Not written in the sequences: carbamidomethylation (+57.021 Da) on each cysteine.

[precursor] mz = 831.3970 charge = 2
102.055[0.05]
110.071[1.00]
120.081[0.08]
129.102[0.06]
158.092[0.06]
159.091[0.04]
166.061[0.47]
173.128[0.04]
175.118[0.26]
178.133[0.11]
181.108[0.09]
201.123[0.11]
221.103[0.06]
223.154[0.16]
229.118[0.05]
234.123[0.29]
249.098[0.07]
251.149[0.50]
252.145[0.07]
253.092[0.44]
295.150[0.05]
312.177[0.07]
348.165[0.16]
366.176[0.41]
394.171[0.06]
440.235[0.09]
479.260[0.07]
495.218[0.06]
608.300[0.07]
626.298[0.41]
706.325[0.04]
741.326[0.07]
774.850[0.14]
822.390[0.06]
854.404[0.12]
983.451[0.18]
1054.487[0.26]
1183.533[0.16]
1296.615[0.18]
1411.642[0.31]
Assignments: 102.055 -> imm E, 110.071 -> imm H, 158.092 -> y1-NH3, 175.118 -> y1, 201.123 -> int. DL-CO, 223.154 -> a2, 229.118 -> int. DL, 251.149 -> b2, 253.092 -> int. HD, 295.150 -> y2-NH3, 312.177 -> y2, 348.165 -> b3-H2O, 366.176 -> b3, 440.235 -> y3, 479.260 -> b4, 495.218 -> int. HDLE, 608.300 -> b5, 626.298 -> y5, 706.325 -> y12++, 741.326 -> y6, 774.850 -> y13++, 822.390 -> p-H2O++, 854.404 -> y7, 983.451 -> y8, 1054.487 -> y9, 1183.533 -> y10, 1296.615 -> y11, 1411.642 -> y12
Interpretation: IHDLEAELDGEQHR
How sure: confident
Modifications: none | Molecular formula: C69H108N22O26 | Theoretical neutral mass: 1660.7805 Da | Mass error: -0.6 ppm | Matched intensity: 79% | Cleavages seen: 12 of 13 | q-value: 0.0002

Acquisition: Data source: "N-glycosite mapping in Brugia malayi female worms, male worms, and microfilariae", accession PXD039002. Organism: Brugia malayi. Experimental condition: material: whole worms; time: adult male; treatment: PNGase F deglycosylation in 18O water; extract: total tryptic peptides (no enrichment). Digestion was done with trypsin. Data acquired on Q Exactive.